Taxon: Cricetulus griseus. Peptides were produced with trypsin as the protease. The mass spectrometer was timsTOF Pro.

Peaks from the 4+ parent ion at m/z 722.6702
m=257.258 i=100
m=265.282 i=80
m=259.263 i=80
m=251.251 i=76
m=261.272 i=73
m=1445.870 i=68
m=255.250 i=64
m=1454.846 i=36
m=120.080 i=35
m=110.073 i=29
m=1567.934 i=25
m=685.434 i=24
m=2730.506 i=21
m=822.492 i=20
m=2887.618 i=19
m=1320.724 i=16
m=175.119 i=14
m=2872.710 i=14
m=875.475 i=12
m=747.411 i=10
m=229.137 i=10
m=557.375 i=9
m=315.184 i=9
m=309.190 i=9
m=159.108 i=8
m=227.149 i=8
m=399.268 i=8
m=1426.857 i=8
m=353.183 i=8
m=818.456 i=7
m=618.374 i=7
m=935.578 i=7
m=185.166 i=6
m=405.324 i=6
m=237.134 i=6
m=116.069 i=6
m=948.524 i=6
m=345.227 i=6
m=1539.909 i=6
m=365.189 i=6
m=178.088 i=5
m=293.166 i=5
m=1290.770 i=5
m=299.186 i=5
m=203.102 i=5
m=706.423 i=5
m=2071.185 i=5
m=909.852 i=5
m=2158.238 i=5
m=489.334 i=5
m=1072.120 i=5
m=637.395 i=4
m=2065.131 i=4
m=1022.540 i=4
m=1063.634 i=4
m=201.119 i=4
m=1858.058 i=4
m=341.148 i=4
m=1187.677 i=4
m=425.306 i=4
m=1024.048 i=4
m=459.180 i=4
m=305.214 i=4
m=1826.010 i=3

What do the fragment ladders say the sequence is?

Precursor: m/z 722.6702; charge: 4+; neutral mass: 2886.652 Da.

Beginning at water plus a proton (19.018), read the y ions from the C-terminus:
y1 175.119: +156.101 = R
y3 345.227: +170.108 = a gap that could be A + V, or G + L/I
y5 557.375: +212.148 = a gap that could be L/I + V
y6 685.434: +128.059 = Q
y7 822.492: +137.058 = H
y8 935.578: +113.086 = L/I
y9 1063.634: +128.056 = Q
y11 1320.724: +257.090 = a gap that could be C(+57.02) + P, or E + Q
The last y ion falls 1566.93 short of MH+, which corresponds to unidentified residues

The b-ion series, read from the N-terminus, with a start of 1.007 (one proton):
b2 489.334: +488.327 = a gap that could be A + L/I, after taking off the terminal +304.21
b3 618.374: +129.040 = E
b4 747.411: +129.037 = E
b5 818.456: +71.045 = A
b6 875.475: +57.019 = G
b7 1022.540: +147.065 = F
b8 1454.846: +432.306 = K(+304.21)
b9 1567.934: +113.088 = L/I

That gives <gap 488.327>EEAGFK(+304.21)L<gap 257.090>QLHQ<gap 212.148><gap 170.108>R; these steps do not settle the rest. L = Leu or Ile.

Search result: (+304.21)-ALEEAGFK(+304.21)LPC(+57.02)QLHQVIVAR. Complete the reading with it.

488.327 = (+304.21)-AL (calculated 488.328)
257.090 = PC(+57.02) (calculated 257.083)
212.148 = VI (calculated 212.152)
170.108 = VA (calculated 170.106)
Peptide mass: 2886.640 Da (calculated).

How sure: almost certain, 99%
Fragment assignments:
mz,ion
175.119,y1+
345.227,y3+
557.375,y5+
685.434,y6+
822.492,y7+
935.578,y8+
1063.634,y9+
1320.724,y11+
489.334,b2+
618.374,b3+
747.411,b4+
818.456,b5+
875.475,b6+
1022.540,b7+
1454.846,b8+
1567.934,b9+
1426.857,a8+
365.189,int. HQV
637.395,int. GFK(+304.21)
110.073,imm(H)
120.080,imm(F)
305.214,cleaved tag